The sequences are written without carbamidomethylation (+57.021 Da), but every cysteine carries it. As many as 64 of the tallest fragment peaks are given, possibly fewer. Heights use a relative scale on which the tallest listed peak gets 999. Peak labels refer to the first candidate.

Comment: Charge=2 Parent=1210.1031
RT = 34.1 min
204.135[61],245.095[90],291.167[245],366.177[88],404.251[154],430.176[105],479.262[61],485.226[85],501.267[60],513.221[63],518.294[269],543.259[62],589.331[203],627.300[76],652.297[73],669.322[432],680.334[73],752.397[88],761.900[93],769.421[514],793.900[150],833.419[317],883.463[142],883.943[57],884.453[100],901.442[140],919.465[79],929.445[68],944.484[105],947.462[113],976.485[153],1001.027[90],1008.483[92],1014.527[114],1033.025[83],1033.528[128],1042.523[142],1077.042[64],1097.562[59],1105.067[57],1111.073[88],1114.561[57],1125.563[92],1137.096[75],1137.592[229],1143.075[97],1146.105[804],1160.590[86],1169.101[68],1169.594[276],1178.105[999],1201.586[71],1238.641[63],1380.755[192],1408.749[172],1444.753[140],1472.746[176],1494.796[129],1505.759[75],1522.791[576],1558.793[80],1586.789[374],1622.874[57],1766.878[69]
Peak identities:
y2	204.135
b2-NH3	245.095
y3	291.167
y4	404.251
internal NPM(+15.99)A	430.176
a4	485.226
y5-NH3	501.267
b4	513.221
y5	518.294
internal PM(+15.99)ANL	543.259
y6	589.331
b5-NH3	652.297
b5	669.322
b11(2+)	680.334
y8-CH4SO	769.421
b13(2+)	793.900
y8	833.419
y9-CH4SO	883.463
a7	901.442
b7	929.445
y9	947.462
b17(2+)	1008.483
a8	1014.527
b8	1042.523
b9-CH4SO	1125.563
prec-CH4SO(2+)	1178.105
prec-NH3(2+)	1201.586
b10-CH4SO	1238.641
b12-CH4SO	1408.749
a12	1444.753
b12	1472.746
b13-CH4SO	1522.791
a13	1558.793
b13	1586.789
b15-CH4SO	1766.878
Candidates, best first:
* FNNHRPYLM(+15.99)LGINPM(+15.99)ANLSGK (prob. 99%)
PTMs: oxidation on M9 and oxidation on M15
Formula: C106H167N31O30S2
Monoisotopic mass: 2418.1937 Da
Precursor error: -0.8 ppm
Cleavages seen: 12 of 20
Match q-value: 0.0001
Order not fixed by the main ion series: F1-H4, P6-Y7, M9-G11, P14-M15, G20-K21

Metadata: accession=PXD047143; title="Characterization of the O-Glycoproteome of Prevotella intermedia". The sample under study is from Prevotella intermedia ATCC 25611 = DSM 20706. Experimental condition: strain: ATCC 25611. Proteins were cut into peptides with trypsin. Acquisition was done on Orbitrap Fusion Lumos.